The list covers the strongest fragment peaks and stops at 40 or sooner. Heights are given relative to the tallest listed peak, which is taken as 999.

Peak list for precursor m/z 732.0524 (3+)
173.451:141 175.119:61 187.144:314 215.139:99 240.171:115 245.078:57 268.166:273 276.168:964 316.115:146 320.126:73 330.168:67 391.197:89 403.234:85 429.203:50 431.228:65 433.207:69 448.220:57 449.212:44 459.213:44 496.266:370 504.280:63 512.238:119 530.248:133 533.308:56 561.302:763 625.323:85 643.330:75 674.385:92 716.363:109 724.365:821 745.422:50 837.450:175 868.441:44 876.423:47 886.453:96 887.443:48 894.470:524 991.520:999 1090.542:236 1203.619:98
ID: TLDEALKDFGIPGIYGIDTR [99%]
Modifications: none; Formula: C99H156N24O32; Explained intensity: 90%; Protein match: Carbamoyl phosphate synthase small chain (carA, Q8RG87); Position in protein: 96-115; Taxon: Fusobacterium nucleatum; Precursor neutral mass: 2193.135 Da; Order taken from the database: T1-L2, K7-D8, F9-G10
Assignments: y1+ 175.119; a2+ 187.144; b2+ 215.139; internal DE 245.078; internal GIP 268.166; y2+ 276.168; internal DEA 316.115; internal DFG 320.126; b3+ 330.168; y3+ 391.197; internal LDEA 429.203; internal PGIY 431.228; internal DFGI 433.207; internal KDFG 448.220; b4+ 459.213; y9++ 496.266; y4+ 504.280; b5-H2O+ 512.238; b5+ 530.248; y5+ 561.302; b6-H2O+ 625.323; b6+ 643.330; y6+ 724.365; y7+ 837.450; b8-H2O+ 868.441; b8+ 886.453; y8+ 894.470; y9+ 991.520; b10+ 1090.542; b11+ 1203.619

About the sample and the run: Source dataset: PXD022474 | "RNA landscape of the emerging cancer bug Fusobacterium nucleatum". Sample origin: Fusobacterium nucleatum subsp. nucleatum ATCC 23726. Proteins alkylated, acetone precipitated and trypsin digested; peptides desalted and analysed by nano LC-MS/MS on an Orbitrap Fusion with PicoView ion source. Experimental condition: strain: ATCC 23726. Proteolytic enzyme: trypsin. Mass spectrometer Orbitrap Fusion, fragmentation HCD.